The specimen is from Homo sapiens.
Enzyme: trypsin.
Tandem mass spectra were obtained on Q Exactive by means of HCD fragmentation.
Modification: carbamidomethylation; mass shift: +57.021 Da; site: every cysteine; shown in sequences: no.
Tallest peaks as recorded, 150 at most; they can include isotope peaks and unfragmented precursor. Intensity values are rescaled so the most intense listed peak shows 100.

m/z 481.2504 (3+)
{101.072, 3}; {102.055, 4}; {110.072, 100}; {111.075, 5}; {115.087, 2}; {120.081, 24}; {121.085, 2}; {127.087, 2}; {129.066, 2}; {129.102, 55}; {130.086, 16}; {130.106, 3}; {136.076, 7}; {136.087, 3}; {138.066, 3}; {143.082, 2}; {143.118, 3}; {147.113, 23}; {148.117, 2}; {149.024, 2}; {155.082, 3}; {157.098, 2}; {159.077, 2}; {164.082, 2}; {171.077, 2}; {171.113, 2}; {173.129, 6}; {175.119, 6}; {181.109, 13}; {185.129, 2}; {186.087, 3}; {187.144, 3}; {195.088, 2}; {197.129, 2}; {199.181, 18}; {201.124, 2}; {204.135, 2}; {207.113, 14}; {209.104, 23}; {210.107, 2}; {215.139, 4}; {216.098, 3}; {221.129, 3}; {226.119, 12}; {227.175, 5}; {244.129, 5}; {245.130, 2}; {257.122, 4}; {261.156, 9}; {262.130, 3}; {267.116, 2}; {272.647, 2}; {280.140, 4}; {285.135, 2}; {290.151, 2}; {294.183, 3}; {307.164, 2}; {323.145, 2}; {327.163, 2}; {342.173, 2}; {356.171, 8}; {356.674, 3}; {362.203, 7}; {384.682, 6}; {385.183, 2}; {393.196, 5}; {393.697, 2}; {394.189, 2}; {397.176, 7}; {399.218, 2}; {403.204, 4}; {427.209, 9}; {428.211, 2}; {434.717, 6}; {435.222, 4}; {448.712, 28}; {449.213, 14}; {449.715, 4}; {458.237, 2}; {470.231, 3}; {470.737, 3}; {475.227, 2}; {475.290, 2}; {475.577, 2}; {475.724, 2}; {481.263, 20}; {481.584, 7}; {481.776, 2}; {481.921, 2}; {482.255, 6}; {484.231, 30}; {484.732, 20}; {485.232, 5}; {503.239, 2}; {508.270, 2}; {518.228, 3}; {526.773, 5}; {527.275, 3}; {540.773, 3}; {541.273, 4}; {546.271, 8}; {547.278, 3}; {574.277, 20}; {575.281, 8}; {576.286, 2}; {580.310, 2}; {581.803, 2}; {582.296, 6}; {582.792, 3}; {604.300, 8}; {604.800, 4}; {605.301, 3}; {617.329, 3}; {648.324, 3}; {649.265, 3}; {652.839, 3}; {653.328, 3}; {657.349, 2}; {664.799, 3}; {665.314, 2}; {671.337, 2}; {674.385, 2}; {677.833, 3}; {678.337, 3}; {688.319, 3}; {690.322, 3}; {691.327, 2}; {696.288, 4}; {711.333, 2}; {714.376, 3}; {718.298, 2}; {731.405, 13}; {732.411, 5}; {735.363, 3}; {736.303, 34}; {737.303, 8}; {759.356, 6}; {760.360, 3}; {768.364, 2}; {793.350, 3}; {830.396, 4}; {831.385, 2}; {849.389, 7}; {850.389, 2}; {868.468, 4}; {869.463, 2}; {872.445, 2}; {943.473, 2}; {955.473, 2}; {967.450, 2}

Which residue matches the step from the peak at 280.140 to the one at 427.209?
The separation is 147.069, consistent with phenylalanine (F) at residue mass 147.068.

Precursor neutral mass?
A neutral mass of 1440.729 Da follows from (m/z − 1.00728) × 3.

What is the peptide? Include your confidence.
HAAFFHGQALTNK, confident, 99%

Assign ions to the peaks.
y1 147.113
y2 261.156
y3 362.203
y4 475.290
y6 674.385
y7 731.405
y8 868.468
y9^2 508.270
y10^2 581.803
y11^2 617.329
y12^2 652.839
b2 209.104
b3 280.140
b4 427.209
b5 574.277
b6 711.333
b6^2 356.171
b7 768.364
b7^2 384.682
b8^2 448.712
b9 967.450
b9^2 484.231
b10^2 540.773
b12^2 648.324
y1-18 129.102
y1-17 130.086
y2-17 244.129
y6-17 657.349
y7-17 714.376
b3-18 262.130
b9-18^2 475.227
b11-18^2 582.296
a2 181.109
precursor-17^3 475.577
internal-AA-28 115.087
internal-AA 143.082
internal-AL 185.129
internal-GQ 186.087
internal-LT-28 187.144
internal-HG 195.088
internal-LT-18 197.129
internal-LT 215.139
internal-TN 216.098
internal-GQA 257.122
internal-FH 285.135
internal-AAF 290.151
internal-HGQ 323.145
internal-AFFH 503.239
imm. Q 101.072
imm. H 110.072
imm. F 120.081
imm. H 13C 111.075
imm. F 13C 121.085
y1-18 13C 130.106
y1 13C 148.117
b2 13C 210.107
y2-17 13C 245.130
b6^2 13C 356.674
b7^2 13C 385.183
b4 13C 428.211
b8^2 13C 449.213
b8^2 13C2 449.715
b9-18^2 13C 475.724
b9^2 13C 484.732
b9^2 13C2 485.232
b5 13C 575.281
b5 13C2 576.286
b11-18^2 13C 582.792
y7 13C 732.411